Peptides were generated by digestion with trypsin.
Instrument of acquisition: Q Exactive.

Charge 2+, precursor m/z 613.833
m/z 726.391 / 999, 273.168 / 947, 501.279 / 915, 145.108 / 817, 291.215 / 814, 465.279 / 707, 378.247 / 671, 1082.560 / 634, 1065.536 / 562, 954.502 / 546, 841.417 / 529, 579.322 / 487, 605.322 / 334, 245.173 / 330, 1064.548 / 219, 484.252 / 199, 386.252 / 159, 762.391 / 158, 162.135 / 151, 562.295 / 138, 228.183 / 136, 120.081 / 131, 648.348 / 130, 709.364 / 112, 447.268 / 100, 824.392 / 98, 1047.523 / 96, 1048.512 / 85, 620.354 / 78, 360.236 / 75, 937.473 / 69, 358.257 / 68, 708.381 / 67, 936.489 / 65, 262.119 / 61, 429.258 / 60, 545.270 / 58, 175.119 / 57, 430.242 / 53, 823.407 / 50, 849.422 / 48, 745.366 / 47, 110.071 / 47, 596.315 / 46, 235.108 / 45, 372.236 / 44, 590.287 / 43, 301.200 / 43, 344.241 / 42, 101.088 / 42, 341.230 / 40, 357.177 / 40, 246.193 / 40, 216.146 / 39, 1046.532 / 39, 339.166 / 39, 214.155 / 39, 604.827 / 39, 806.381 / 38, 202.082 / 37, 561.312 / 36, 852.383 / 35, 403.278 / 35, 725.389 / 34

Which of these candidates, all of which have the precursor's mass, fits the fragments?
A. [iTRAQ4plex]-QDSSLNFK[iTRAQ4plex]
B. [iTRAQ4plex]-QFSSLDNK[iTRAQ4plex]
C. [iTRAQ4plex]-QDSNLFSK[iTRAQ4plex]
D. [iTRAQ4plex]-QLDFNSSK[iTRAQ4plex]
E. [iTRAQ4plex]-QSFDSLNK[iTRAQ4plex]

D ([iTRAQ4plex]-QLDFNSSK[iTRAQ4plex]).

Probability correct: 99%
Marked peaks: 120.081 is immonium F, 145.108 is intact tag, 202.082 is internal-NS, 245.173 is a1, 262.119 is internal-FN, 273.168 is b1, 291.215 is y1, 358.257 is a2, 360.236 is y2-H2O, 378.247 is y2, 386.252 is b2, 447.268 is y3-H2O, 465.279 is y3, 484.252 is b3-NH3, 501.279 is b3, 561.312 is y4-H2O, 562.295 is y4-NH3, 579.322 is y4, 604.827 is prec-H2O++, 605.322 is prec-NH3++, 620.354 is a4, 648.348 is b4, 708.381 is y5-H2O, 709.364 is y5-NH3, 726.391 is y5, 745.366 is b5-NH3, 762.391 is b5, 823.407 is y6-H2O, 824.392 is y6-NH3, 841.417 is y6, 849.422 is b6, 936.489 is y7-H2O, 937.473 is y7-NH3, 954.502 is y7